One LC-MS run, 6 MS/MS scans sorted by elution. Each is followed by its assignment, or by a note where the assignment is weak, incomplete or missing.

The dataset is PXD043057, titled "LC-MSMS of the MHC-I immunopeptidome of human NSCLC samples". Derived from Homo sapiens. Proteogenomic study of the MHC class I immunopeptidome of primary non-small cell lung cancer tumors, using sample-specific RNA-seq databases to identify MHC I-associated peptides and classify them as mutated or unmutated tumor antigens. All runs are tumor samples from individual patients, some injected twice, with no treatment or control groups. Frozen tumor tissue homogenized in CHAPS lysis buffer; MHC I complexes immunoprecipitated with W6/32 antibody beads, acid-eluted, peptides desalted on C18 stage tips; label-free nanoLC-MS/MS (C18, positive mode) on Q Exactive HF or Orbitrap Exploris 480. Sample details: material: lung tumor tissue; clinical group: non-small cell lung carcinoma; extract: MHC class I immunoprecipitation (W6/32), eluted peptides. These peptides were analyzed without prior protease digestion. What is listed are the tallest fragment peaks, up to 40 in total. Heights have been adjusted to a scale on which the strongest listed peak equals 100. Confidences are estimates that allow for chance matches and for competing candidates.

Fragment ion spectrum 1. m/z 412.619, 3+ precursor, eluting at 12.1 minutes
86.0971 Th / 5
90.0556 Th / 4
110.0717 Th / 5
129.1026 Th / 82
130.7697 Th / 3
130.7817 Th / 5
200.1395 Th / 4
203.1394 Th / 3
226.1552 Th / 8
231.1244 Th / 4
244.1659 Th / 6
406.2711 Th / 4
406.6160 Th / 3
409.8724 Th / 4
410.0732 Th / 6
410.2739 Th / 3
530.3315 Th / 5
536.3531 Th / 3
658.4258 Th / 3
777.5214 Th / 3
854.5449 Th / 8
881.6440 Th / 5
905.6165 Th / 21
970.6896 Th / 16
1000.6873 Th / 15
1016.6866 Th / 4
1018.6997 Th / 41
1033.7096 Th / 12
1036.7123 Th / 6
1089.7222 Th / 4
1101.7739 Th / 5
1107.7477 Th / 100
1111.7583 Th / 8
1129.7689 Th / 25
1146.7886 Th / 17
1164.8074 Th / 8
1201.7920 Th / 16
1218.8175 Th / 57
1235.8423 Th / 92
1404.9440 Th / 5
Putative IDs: {"KHKRKKVKLA": "99%"}
Modifications: none
Formula: C56H106N20O11
Cleavages seen: 5 of 9
Neutral mass: 1234.835 Da
Order not fixed by the main ion series: K3-V7
Identified fragments:
86.0971 Th / 5 Imm-L/I
90.0556 Th / 4 y1
110.0717 Th / 5 Imm-H
129.1026 Th / 82 none
130.7697 Th / 3 none
130.7817 Th / 5 none
200.1395 Th / 4 none
203.1394 Th / 3 y2
226.1552 Th / 8 none
231.1244 Th / 4 none
244.1659 Th / 6 none
406.2711 Th / 4 none
406.6160 Th / 3 p-18^3+
409.8724 Th / 4 none
410.0732 Th / 6 none
410.2739 Th / 3 none
530.3315 Th / 5 none
536.3531 Th / 3 none
658.4258 Th / 3 none
777.5214 Th / 3 none
854.5449 Th / 8 none
881.6440 Th / 5 none
905.6165 Th / 21 b7
970.6896 Th / 16 y8
1000.6873 Th / 15 none
1016.6866 Th / 4 b8-17
1018.6997 Th / 41 none
1033.7096 Th / 12 b8
1036.7123 Th / 6 none
1089.7222 Th / 4 none
1101.7739 Th / 5 none
1107.7477 Th / 100 y9
1111.7583 Th / 8 none
1129.7689 Th / 25 b9-17
1146.7886 Th / 17 b9
1164.8074 Th / 8 none
1201.7920 Th / 16 none
1218.8175 Th / 57 none
1235.8423 Th / 92 p
1404.9440 Th / 5 none

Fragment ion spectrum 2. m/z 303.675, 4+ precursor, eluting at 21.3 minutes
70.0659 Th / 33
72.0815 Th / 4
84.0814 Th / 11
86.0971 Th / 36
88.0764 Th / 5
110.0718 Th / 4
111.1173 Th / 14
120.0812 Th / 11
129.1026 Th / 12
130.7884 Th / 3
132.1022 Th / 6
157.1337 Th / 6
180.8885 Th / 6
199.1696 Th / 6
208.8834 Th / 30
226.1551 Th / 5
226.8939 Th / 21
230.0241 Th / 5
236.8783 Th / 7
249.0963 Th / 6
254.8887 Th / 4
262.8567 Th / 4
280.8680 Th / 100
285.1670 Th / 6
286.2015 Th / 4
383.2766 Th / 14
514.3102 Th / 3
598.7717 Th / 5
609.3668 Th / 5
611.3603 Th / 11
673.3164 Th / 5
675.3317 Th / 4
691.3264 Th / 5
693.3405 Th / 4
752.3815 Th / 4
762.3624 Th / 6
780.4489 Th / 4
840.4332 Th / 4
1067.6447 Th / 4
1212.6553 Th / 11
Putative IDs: {"RQFPGSHRVK": "60%"}
Neutral mass: 1210.671 Da
Identified fragments:
70.0659 Th / 33 Imm-P
72.0815 Th / 4 Imm-V
84.0814 Th / 11 Imm-K-17
86.0971 Th / 36 none
88.0764 Th / 5 none
110.0718 Th / 4 Imm-H
111.1173 Th / 14 none
120.0812 Th / 11 Imm-F
129.1026 Th / 12 y1-18
130.7884 Th / 3 none
132.1022 Th / 6 none
157.1337 Th / 6 none
180.8885 Th / 6 none
199.1696 Th / 6 none
208.8834 Th / 30 none
226.1551 Th / 5 none
226.8939 Th / 21 none
230.0241 Th / 5 none
236.8783 Th / 7 none
249.0963 Th / 6 none
254.8887 Th / 4 none
262.8567 Th / 4 none
280.8680 Th / 100 none
285.1670 Th / 6 b2
286.2015 Th / 4 none
383.2766 Th / 14 none
514.3102 Th / 3 none
598.7717 Th / 5 none
609.3668 Th / 5 none
611.3603 Th / 11 none
673.3164 Th / 5 none
675.3317 Th / 4 none
691.3264 Th / 5 none
693.3405 Th / 4 none
752.3815 Th / 4 none
762.3624 Th / 6 none
780.4489 Th / 4 y7
840.4332 Th / 4 none
1067.6447 Th / 4 none
1212.6553 Th / 11 none

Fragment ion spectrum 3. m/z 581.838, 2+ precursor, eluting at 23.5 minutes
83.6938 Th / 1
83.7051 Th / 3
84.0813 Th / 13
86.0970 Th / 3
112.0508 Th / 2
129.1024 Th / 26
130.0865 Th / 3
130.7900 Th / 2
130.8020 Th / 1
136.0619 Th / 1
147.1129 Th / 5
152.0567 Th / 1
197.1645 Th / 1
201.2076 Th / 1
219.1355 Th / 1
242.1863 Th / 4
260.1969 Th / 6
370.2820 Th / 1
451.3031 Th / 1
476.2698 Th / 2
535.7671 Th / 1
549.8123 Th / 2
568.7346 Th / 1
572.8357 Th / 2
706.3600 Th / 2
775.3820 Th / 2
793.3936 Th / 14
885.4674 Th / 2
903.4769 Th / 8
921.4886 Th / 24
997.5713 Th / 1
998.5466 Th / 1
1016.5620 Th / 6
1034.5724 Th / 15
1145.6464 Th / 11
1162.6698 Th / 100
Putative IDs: {"KLKSTESELK": "99%"}
Modifications: none
Formula: C50H91N13O18
Cleavages seen: 7 of 9
Neutral mass: 1161.661 Da
Order not fixed by the main ion series: T5-E6, S7-E8
Identified fragments:
83.6938 Th / 1 none
83.7051 Th / 3 none
84.0813 Th / 13 Imm-K-17
86.0970 Th / 3 Imm-L/I
112.0508 Th / 2 none
129.1024 Th / 26 y1-18
130.0865 Th / 3 y1-17
130.7900 Th / 2 none
130.8020 Th / 1 none
136.0619 Th / 1 none
147.1129 Th / 5 y1
152.0567 Th / 1 none
197.1645 Th / 1 none
201.2076 Th / 1 none
219.1355 Th / 1 none
242.1863 Th / 4 b2
260.1969 Th / 6 y2
370.2820 Th / 1 b3
451.3031 Th / 1 none
476.2698 Th / 2 y4
535.7671 Th / 1 none
549.8123 Th / 2 none
568.7346 Th / 1 none
572.8357 Th / 2 p-18^2+
706.3600 Th / 2 y6
775.3820 Th / 2 y7-18
793.3936 Th / 14 y7
885.4674 Th / 2 b8-18
903.4769 Th / 8 b8
921.4886 Th / 24 y8
997.5713 Th / 1 none
998.5466 Th / 1 b9-18
1016.5620 Th / 6 b9
1034.5724 Th / 15 y9
1145.6464 Th / 11 none
1162.6698 Th / 100 p

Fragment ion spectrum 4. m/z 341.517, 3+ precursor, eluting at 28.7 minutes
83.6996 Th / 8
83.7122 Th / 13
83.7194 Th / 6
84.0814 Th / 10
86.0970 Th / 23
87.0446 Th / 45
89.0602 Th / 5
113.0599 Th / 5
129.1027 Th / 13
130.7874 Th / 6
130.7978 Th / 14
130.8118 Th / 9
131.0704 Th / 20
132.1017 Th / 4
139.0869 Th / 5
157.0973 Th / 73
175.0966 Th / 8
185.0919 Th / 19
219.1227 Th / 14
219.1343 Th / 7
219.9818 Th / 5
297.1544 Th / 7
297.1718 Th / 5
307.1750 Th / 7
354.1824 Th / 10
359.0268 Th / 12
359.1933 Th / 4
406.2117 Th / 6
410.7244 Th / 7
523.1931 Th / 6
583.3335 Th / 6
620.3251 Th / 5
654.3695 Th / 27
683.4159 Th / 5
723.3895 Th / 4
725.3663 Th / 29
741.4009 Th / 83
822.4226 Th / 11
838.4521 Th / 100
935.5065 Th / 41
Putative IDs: {"SPPSAARHSL": "99%"}
Modifications: none
Formula: C43H71N15O14
Cleavages seen: 7 of 9
Neutral mass: 1021.529 Da
Order not fixed by the main ion series: A6-H8
Identified fragments:
83.6996 Th / 8 none
83.7122 Th / 13 none
83.7194 Th / 6 none
84.0814 Th / 10 none
86.0970 Th / 23 Imm-L/I
87.0446 Th / 45 none
89.0602 Th / 5 none
113.0599 Th / 5 none
129.1027 Th / 13 none
130.7874 Th / 6 none
130.7978 Th / 14 none
130.8118 Th / 9 none
131.0704 Th / 20 none
132.1017 Th / 4 y1
139.0869 Th / 5 none
157.0973 Th / 73 a2
175.0966 Th / 8 none
185.0919 Th / 19 b2
219.1227 Th / 14 none
219.1343 Th / 7 y2
219.9818 Th / 5 none
297.1544 Th / 7 none
297.1718 Th / 5 none
307.1750 Th / 7 none
354.1824 Th / 10 none
359.0268 Th / 12 none
359.1933 Th / 4 none
406.2117 Th / 6 none
410.7244 Th / 7 y8-18^2+
523.1931 Th / 6 none
583.3335 Th / 6 y5
620.3251 Th / 5 PSAARH internal
654.3695 Th / 27 y6
683.4159 Th / 5 none
723.3895 Th / 4 y7-18
725.3663 Th / 29 none
741.4009 Th / 83 y7
822.4226 Th / 11 none
838.4521 Th / 100 y8
935.5065 Th / 41 y9

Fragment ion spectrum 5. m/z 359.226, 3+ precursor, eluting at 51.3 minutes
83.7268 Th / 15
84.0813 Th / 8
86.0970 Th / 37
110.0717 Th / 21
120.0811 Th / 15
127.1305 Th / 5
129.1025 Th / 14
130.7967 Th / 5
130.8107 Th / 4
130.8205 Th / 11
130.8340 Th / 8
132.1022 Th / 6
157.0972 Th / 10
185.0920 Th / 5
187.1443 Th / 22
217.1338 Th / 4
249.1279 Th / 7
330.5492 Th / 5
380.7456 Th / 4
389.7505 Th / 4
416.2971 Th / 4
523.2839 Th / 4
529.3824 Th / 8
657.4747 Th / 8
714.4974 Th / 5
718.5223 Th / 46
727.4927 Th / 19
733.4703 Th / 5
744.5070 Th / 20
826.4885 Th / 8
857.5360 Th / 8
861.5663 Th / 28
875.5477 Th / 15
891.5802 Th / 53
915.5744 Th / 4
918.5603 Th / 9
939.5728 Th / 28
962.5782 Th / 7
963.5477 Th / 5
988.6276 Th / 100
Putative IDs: {"SPFSKRIKL": "99%"}
Modifications: none
Formula: C50H86N14O12
Cleavages seen: 7 of 8
Neutral mass: 1074.656 Da
Order not fixed by the main ion series: I7-K8
Identified fragments:
83.7268 Th / 15 none
84.0813 Th / 8 Imm-K-17
86.0970 Th / 37 Imm-L/I
110.0717 Th / 21 none
120.0811 Th / 15 Imm-F
127.1305 Th / 5 none
129.1025 Th / 14 none
130.7967 Th / 5 none
130.8107 Th / 4 none
130.8205 Th / 11 none
130.8340 Th / 8 none
132.1022 Th / 6 y1
157.0972 Th / 10 a2
185.0920 Th / 5 b2
187.1443 Th / 22 y3^2+
217.1338 Th / 4 none
249.1279 Th / 7 none
330.5492 Th / 5 none
380.7456 Th / 4 none
389.7505 Th / 4 none
416.2971 Th / 4 none
523.2839 Th / 4 none
529.3824 Th / 8 y4
657.4747 Th / 8 y5
714.4974 Th / 5 none
718.5223 Th / 46 none
727.4927 Th / 19 y6-17
733.4703 Th / 5 none
744.5070 Th / 20 y6
826.4885 Th / 8 none
857.5360 Th / 8 none
861.5663 Th / 28 none
875.5477 Th / 15 none
891.5802 Th / 53 y7
915.5744 Th / 4 none
918.5603 Th / 9 none
939.5728 Th / 28 none
962.5782 Th / 7 none
963.5477 Th / 5 none
988.6276 Th / 100 y8

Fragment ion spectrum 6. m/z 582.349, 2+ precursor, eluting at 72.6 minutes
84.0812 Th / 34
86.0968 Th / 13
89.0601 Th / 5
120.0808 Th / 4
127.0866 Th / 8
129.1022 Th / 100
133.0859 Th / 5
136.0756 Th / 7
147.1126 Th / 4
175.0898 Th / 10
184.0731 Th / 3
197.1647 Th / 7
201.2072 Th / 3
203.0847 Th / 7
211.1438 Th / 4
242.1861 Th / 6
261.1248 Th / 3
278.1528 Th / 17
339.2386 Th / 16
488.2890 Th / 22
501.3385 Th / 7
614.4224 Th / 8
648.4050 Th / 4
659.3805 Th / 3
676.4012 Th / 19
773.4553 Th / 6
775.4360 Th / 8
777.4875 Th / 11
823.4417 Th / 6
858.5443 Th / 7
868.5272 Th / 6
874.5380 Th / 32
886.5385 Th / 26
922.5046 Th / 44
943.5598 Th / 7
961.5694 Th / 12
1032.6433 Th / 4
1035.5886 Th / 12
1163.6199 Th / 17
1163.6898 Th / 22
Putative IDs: {"KIFSSLPLKM": "99%"}
Modifications: none
Formula: C55H94N12O13S
Cleavages seen: 6 of 9
Neutral mass: 1162.683 Da
Order not fixed by the main ion series: S4-L6, K9-M10
Identified fragments:
84.0812 Th / 34 Imm-K-17
86.0968 Th / 13 Imm-L/I
89.0601 Th / 5 none
120.0808 Th / 4 Imm-F
127.0866 Th / 8 none
129.1022 Th / 100 none
133.0859 Th / 5 none
136.0756 Th / 7 none
147.1126 Th / 4 none
175.0898 Th / 10 none
184.0731 Th / 3 none
197.1647 Th / 7 none
201.2072 Th / 3 none
203.0847 Th / 7 none
211.1438 Th / 4 none
242.1861 Th / 6 b2
261.1248 Th / 3 y2-17
278.1528 Th / 17 y2
339.2386 Th / 16 PLK internal
488.2890 Th / 22 y4
501.3385 Th / 7 none
614.4224 Th / 8 none
648.4050 Th / 4 a6
659.3805 Th / 3 b6-17
676.4012 Th / 19 b6
773.4553 Th / 6 b7
775.4360 Th / 8 y7
777.4875 Th / 11 none
823.4417 Th / 6 none
858.5443 Th / 7 a8
868.5272 Th / 6 b8-18
874.5380 Th / 32 none
886.5385 Th / 26 b8
922.5046 Th / 44 y8
943.5598 Th / 7 none
961.5694 Th / 12 none
1032.6433 Th / 4 none
1035.5886 Th / 12 y9
1163.6199 Th / 17 none
1163.6898 Th / 22 p